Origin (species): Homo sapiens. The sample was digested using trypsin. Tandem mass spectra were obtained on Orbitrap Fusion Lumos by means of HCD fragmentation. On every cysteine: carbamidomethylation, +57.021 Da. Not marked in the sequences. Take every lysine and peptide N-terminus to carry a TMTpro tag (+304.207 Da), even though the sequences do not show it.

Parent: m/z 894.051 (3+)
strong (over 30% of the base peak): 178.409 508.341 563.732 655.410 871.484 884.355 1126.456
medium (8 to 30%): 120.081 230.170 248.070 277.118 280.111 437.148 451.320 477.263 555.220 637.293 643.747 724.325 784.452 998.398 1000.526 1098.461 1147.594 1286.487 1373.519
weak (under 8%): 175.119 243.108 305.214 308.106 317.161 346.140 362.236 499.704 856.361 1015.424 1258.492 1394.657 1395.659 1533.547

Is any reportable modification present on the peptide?
No.

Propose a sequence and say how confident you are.
GDCSCNQCSCFESEFGK
Estimated confidence: almost certain

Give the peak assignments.
y(2) 508.341, y(3) 655.410, y(5) 871.484, b(7) 1126.456, b(5) 884.355, b(6) 998.398, b(4) 724.325, y(1) 451.320, y(6) 1000.526, y(4) 784.452, immonium F 120.081, b(3) 637.293, b(8) 1286.487, b(2) 477.263, FE internal 277.118, y(7) 1147.594, CS internal 248.070, CF-CO internal 280.111, b(9) 1373.519, a(7) 1098.461, CFE internal 437.148, b(1) 362.236, a(5) 856.361, whole tag 305.214, CF internal 308.106, y(9) iso1 1395.659, NQ internal 243.108, y(9) 1394.657, a(8) 1258.492, b(10) 1533.547

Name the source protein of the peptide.
Integrin beta-5 (ITGB5, P18084), residues 526 to 542.

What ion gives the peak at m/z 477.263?
At m/z 477.263 the ion is b(2), which denotes the first 2 residues (GD), charge 1+.

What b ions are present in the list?
b1, b2, b3, b4, b5, b6, b7, b8, b9 and b10.